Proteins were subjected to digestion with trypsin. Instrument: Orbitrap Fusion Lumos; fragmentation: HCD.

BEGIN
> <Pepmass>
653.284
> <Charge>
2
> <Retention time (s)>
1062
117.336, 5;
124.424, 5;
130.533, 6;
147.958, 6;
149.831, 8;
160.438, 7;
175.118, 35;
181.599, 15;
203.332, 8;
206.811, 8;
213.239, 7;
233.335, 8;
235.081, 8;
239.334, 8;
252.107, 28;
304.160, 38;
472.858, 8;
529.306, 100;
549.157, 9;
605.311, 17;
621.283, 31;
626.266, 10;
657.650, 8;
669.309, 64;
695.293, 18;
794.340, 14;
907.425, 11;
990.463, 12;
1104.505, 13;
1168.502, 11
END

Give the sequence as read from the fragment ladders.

The uncharged mass of the precursor at m/z 653.284 (2+) is 1304.553 Da.

Series: y; read from: C-terminus; start: water plus a proton (19.018):
y1 175.118: +156.100 = R
y2 304.160: +129.042 = E
y4 529.306: +225.146 = a gap that could be K + P
y ion 794.340: +265.034 = a stretch that the mass alone does not identify
y ion 907.425: +113.085 = L/I
y ion 1168.502: +261.077 = a gap that could be C(+57.02) + T, or M(+15.99) + N
Interval from the last y ion to the full peptide (MH+): 137.06 = H

Take a proton (1.007) as the start and read the b series from the N-terminus:
b2 252.107: +251.100 = a gap that could be H + N
b ion 626.266: +374.159 = a stretch that the mass alone does not identify

b 252.107 plus y 1168.502 differs from the neutral mass plus two protons by 114.04 = N
b 252.107 plus y 907.425 differs from the neutral mass plus two protons by 147.04 = M(+15.99)
b 626.266 plus y 794.340 differs from the neutral mass plus two protons by 114.04 = perhaps N, or G + G
b 626.266 plus y 529.306 differs from the neutral mass plus two protons by 151.00 = C(+47.98)

Together the steps give HNM[Oxidation]L[114.04]C[Trioxidation][225.146]ER, with each open stretch written as its mass. Each L may be isoleucine.

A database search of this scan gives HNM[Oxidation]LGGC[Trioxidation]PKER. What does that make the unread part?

114.04 = GG (calculated 114.043)
225.146 = PK (calculated 225.148)
Peptide mass: 1304.560 Da (calculated).

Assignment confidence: 90%
Peak identities:
175.12 y1
304.16 y2
529.31 y4
794.34 y7
907.43 y8
1168.50 y10
252.11 b2
626.27 b6
990.46 y9-CH4SO
1104.51 y10-CH4SO
235.08 b2-NH3
621.28 p-CH4SO++